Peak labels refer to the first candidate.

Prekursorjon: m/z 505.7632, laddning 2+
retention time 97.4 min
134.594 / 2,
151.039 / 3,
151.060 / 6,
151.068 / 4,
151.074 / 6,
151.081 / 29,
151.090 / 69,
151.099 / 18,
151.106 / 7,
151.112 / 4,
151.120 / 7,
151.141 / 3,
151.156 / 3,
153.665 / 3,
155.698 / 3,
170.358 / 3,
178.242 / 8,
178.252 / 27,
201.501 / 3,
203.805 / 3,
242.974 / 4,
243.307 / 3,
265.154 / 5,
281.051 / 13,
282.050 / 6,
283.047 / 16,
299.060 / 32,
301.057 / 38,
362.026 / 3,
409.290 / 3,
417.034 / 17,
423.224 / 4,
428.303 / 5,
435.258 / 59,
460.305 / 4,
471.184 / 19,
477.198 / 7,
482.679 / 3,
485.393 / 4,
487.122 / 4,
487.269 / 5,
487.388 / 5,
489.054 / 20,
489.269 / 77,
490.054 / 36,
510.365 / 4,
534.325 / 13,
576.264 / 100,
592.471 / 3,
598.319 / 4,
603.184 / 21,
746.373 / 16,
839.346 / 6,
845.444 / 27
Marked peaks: y2 = 265.154, y4 = 435.258, b4 = 477.198, y5 = 534.325, b5 = 576.264, b7 = 746.373, b8 = 845.444
Assignment: AEEFVGLVF, very strong
Mods: none
Calculated mass: 1009.5120 Da
Precursor error: -0.2 ppm
Explained intensity: 29%
Backbone bonds with an ion: 4 of 8
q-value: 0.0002
Species: Homo sapiens

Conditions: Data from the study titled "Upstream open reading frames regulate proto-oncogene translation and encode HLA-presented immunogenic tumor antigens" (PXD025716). Organism(s): Homo sapiens. HLA class I immunoaffinity purification with pan-HLA antibody W6/32 from CD34-enriched progenitor cells; peptides separated on 25 cm PepMap nano-LC column, 90 min gradient, Orbitrap Fusion Lumos, data-dependent top-speed CID, m/z 400–650. Conditions of this sample: material: CD34-enriched hematopoietic progenitor cells from mobilized blood; clinical group: benign (no hematological malignancy); extract: HLA class I peptides (W6/32 immunoaffinity); method: nano-LC-MS/MS, Orbitrap Fusion Lumos, CID, positive. Which protease was used? None; the peptides were measured undigested. Fragmentation technique: CID.